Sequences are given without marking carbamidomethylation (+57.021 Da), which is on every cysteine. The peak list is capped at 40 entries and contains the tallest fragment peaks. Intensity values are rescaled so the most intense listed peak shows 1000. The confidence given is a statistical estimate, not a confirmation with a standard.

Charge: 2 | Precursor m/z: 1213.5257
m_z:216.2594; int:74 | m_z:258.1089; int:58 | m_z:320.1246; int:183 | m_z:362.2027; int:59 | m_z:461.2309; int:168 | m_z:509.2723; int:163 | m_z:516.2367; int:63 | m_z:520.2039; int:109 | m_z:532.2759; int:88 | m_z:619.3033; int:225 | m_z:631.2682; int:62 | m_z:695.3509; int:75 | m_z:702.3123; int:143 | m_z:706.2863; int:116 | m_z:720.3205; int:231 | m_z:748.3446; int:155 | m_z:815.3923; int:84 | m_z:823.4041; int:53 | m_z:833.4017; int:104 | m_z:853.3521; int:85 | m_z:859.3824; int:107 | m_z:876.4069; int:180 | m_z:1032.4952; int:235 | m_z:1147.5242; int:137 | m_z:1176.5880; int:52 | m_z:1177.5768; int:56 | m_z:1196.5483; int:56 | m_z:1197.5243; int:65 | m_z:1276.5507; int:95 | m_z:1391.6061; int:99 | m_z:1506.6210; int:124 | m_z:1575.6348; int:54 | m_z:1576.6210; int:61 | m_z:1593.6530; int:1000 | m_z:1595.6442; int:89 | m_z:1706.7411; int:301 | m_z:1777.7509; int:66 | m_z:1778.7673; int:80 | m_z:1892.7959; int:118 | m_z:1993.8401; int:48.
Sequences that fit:
* GFDLTDAISDDEDGVQESAGQEK - high, 99%
Modified residues: none
Calculated mass: 2425.0405 Da
Intensity explained: 80%
From protein: Uncharacterized protein si:ch211-39i22.1 isoform X1 (si:ch211-39i22.1, A0A8M3AWD9)
Residues: 255-277
Neutral mass: 2425.037 Da
Fragment annotation:
QE internal: 258.1089
b3+: 320.1246
y4+: 461.2309
b5-H2O+: 516.2367
y5+: 532.2759
y6+: 619.3033
b6-H2O+: 631.2682
b7-H2O+: 702.3123
b7+: 720.3205
y7+: 748.3446
b8-H2O+: 815.3923
b8+: 833.4017
y8-NH3+: 859.3824
y8+: 876.4069
y10+: 1032.4952
y11+: 1147.5242
y12+: 1276.5507
y13+: 1391.6061
y14+: 1506.6210
y15-H2O+: 1575.6348
y15-NH3+: 1576.6210
y15+: 1593.6530
y16+: 1706.7411
y17+: 1777.7509
y17+ isotope: 1778.7673
y18+: 1892.7959
y19+: 1993.8401

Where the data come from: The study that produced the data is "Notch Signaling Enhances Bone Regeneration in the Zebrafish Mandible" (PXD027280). The material is from Danio rerio. The sample: material: regenerating mandible tissue. Proteins were proteolysed with trypsin. The instrument was Q Exactive HF. Peaks come from MaxQuant's processed lists, in which most multiply charged fragments are given as 1+.